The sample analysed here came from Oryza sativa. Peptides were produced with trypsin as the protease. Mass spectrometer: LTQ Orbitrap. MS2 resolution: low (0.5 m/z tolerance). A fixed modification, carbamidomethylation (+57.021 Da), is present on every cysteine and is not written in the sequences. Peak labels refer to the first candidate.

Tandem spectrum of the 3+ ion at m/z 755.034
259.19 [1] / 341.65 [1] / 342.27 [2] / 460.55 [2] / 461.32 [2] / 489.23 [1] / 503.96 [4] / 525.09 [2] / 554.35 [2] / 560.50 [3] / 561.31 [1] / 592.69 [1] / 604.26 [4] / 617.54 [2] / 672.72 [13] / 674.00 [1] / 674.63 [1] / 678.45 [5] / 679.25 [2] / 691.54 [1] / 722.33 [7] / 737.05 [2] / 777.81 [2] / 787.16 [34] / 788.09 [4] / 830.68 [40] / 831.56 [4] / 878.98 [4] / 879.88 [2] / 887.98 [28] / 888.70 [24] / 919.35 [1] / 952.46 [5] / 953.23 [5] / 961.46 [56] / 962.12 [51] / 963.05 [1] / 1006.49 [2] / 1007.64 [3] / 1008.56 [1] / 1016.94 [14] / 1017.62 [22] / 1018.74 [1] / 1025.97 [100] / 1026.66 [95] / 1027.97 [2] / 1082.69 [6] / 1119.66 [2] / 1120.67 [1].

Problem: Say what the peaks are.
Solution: 503.96 -> y9(2+), 560.50 -> y10(2+) +L, 787.16 -> y14(2+), 525.09 -> y14(3+), 830.68 -> y15(2+) +S, 887.98 -> y16(2+) +D, 961.46 -> y17(2+) +F, 1025.97 -> y18(2+) +E, 1082.69 -> y19(2+) +L, 722.33 -> y19(3+), 604.26 -> b5, 672.72 -> b12(2+), 878.98 -> y16-H2O(2+), 952.46 -> y17-H2O(2+), 1016.94 -> y18-H2O(2+)

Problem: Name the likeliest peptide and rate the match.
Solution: VLEFDSPENLLSNEHSAFSK - 99%

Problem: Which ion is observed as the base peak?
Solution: At m/z 1025.97: y18(2+), corresponding to the last 18 residues (EFDSPENLLSNEHSAFSK), charge 2+.

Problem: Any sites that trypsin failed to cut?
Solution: Count: 0.

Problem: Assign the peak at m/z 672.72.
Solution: The signal at m/z 672.72 corresponds to b12(2+), namely the first 12 residues (VLEFDSPENLLS), charge 2+.